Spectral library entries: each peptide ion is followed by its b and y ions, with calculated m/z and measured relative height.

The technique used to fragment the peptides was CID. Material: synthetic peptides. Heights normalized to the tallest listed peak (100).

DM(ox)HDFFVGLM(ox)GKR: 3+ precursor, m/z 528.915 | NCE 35
175.119:3% y1
263.070:6% b2
310.681:3% y5^2
339.192:12% y6^2
360.235:12% y3
388.726:9% y7^2
400.129:3% b3
405.150:3% b6^2
454.684:6% b7^2
462.260:16% y8^2
515.155:3% b4
535.794:3% y9^2
593.308:28% y10^2
613.254:9% b10^2
620.355:6% y5
662.224:100% b5
677.376:34% y6
705.813:3% b12^2
776.445:6% y7
809.292:16% b6
908.361:6% b7
965.382:9% b8

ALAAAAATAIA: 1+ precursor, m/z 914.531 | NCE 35
398.240:2% b5
469.277:3% b6
540.314:4% b7
641.362:9% b8
712.399:35% b9
825.483:100% b10
843.493:8% y10

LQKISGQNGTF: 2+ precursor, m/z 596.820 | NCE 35
242.150:59% b2
267.134:13% y2
324.155:5% y3
370.245:28% b3
435.246:5% b8^2
438.198:13% y4
463.756:5% b9^2
483.329:85% b4
514.280:80% b10^2
540.278:15% y10^2
566.257:13% y5
570.361:84% b5
623.278:51% y6
627.382:11% b6
710.310:69% y7
755.441:43% b7
823.394:56% y8
869.484:21% b8
926.505:15% b9
951.489:100% y9
1027.553:8% b10

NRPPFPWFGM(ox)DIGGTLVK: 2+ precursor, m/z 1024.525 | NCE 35
574.356:11% y6
612.325:44% b5
687.440:100% y7
845.396:22% b15^2
889.453:22% y16^2
895.457:22% b7
901.938:11% b16^2
951.472:67% b17^2
1006.524:33% y10
1042.526:22% b8
1361.609:56% b11
1436.724:22% y13
1474.694:11% b12
1777.898:11% y16

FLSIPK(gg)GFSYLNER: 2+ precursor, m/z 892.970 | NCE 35
261.160:1% b2
348.192:3% b3
418.204:2% y3
531.289:2% y4
614.309:2% y9^2
662.836:100% y10^2
694.352:3% y5
719.378:17% y11^2
762.894:8% y12^2
781.384:5% y6
800.466:3% b6
819.436:1% y13^2
857.488:2% b7
928.452:2% y7
985.474:11% y8
1004.556:2% b8
1227.612:2% y9
1324.664:44% y10
1524.781:1% y12